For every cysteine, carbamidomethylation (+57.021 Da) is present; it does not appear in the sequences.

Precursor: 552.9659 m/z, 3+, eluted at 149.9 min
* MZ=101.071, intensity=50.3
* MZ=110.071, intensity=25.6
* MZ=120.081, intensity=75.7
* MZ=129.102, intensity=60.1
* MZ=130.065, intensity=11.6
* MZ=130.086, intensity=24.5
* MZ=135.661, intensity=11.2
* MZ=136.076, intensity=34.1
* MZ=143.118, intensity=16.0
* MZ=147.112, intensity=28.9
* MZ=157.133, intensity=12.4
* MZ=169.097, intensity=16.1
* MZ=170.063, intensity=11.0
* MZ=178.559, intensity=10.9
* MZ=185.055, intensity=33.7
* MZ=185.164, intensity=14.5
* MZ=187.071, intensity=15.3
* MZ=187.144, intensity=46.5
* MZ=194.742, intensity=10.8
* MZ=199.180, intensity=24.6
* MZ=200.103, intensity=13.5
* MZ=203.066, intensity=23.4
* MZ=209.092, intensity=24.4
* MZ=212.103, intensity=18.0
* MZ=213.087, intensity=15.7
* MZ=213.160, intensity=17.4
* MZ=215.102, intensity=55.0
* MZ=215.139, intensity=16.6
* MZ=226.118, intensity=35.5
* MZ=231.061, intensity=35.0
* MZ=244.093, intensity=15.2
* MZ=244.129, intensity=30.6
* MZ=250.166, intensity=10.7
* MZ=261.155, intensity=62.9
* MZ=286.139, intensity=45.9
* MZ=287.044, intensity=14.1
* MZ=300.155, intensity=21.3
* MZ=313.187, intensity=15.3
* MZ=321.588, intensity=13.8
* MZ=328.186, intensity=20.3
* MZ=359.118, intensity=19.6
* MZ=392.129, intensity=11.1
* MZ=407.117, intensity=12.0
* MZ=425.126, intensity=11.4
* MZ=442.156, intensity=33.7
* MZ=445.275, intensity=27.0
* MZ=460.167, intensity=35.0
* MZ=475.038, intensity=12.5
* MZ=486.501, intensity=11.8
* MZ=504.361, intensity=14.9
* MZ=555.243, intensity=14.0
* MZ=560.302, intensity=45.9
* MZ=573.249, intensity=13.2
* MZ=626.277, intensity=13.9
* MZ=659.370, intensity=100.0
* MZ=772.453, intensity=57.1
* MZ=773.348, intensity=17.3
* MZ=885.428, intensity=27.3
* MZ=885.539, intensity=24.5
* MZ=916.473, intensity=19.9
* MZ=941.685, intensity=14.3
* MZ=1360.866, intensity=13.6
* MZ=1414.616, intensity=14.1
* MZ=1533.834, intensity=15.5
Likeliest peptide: DDQTLAQLIVDALNK
Confidence: 99%
PTMs: none
Theoretical neutral mass: 1655.8730 Da
Intensity explained: 51%
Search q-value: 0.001
Protein match: non-specific serine/threonine protein kinase (bma-unc-22, A0A0K0JSP5)
Residues: 987-1001
Protein's organism: Brugia malayi
Observed mass: 1655.876 Da
Matched peaks:
659.37	y6
261.16	y2
129.10	y1-H2O
772.45	y7
101.07	immonium Q
560.30	y5
286.14	internal-VDA
460.17	b4
231.06	b2
442.16	b4-H2O
244.13	y2-NH3
147.11	y1
885.43	b8
445.28	y4
885.54	y8
130.09	y1-NH3
203.07	a2
300.16	internal-DAL
328.19	internal-IVD
359.12	b3
313.19	internal-LAQ
555.24	b5-H2O
626.28	b6-H2O
573.25	b5

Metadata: Species: Brugia malayi. Sample details: material: microfilariae; time: microfilariae; treatment: PNGase F deglycosylation in 18O water; extract: total tryptic peptides (no enrichment). Proteolysis: trypsin. MS/MS on Q Exactive, fragmentation by HCD.